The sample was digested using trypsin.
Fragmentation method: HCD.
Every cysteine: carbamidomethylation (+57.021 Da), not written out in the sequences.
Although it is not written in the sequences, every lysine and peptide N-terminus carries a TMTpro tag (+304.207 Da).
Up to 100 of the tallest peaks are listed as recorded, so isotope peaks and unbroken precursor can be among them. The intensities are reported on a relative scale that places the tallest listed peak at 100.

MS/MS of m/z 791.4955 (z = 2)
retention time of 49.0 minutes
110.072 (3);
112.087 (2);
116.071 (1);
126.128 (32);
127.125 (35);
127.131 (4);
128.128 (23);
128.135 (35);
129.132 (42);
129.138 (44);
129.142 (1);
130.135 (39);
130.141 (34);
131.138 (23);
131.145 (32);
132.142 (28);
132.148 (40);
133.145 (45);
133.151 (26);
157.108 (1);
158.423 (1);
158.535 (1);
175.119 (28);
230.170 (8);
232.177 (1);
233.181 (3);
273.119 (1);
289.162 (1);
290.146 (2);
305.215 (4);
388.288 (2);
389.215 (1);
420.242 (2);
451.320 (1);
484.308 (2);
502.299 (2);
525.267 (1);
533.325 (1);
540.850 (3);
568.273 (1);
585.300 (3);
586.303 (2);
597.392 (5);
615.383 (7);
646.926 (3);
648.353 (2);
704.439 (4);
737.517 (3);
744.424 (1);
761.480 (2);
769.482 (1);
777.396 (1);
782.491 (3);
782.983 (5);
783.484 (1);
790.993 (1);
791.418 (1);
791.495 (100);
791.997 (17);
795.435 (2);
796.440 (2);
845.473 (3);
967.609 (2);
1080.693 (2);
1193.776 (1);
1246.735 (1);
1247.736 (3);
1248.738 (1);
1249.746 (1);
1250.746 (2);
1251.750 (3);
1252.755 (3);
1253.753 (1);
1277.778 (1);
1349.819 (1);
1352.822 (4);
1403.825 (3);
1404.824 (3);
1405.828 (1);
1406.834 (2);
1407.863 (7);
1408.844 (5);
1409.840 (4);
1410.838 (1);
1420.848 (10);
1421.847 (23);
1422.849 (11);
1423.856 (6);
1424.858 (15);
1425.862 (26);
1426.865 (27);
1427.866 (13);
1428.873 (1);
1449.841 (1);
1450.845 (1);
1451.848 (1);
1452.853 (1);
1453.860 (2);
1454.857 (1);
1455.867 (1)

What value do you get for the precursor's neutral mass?
Multiplying (m/z − 1.00728) by 2 gives a neutral mass of 1580.976 Da.

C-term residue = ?
That is arginine (R).

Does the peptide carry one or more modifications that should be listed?
The answer is no.

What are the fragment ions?
791.495 parent^2+, 133.145 tag reporter, 129.138 tag reporter, 129.132 tag reporter, 132.148 tag reporter, 130.135 tag reporter, 127.125 tag reporter, 128.135 tag reporter, 130.141 tag reporter, 126.128 tag reporter, 131.145 tag reporter, 175.119 y1, 132.142 tag reporter, 133.151 tag reporter, 128.128 tag reporter, 131.138 tag reporter, 791.997 parent^2+ iso1, 1407.863 b7, 615.383 y5, 782.983 parent-NH3^2+, 597.392 b5^2+, 305.215 tag ion, 704.439 b7^2+, 127.131 tag reporter, 845.473 y7, 782.491 parent-H2O^2+, 540.850 b4^2+, 646.926 b6^2+, 737.517 b1, 967.609 b3, 502.299 y4, 1080.693 b4, 290.146 y2, 112.087 imm(R-NH3), 1193.776 b5, 744.424 y6, 389.215 y3, 129.142 tag reporter, 273.119 y2-NH3, 783.484 parent-NH3^2+ iso1, 157.108 y1-H2O

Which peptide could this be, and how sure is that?
KTELLVDR
Probability: 0.99
Other candidates: none found

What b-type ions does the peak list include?
b1, b3, b4, b5, b6 and b7.

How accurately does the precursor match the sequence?
The mass error is +1.1 ppm, as the calculated m/z is 791.4946.

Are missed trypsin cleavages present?
The count is 1, after K1.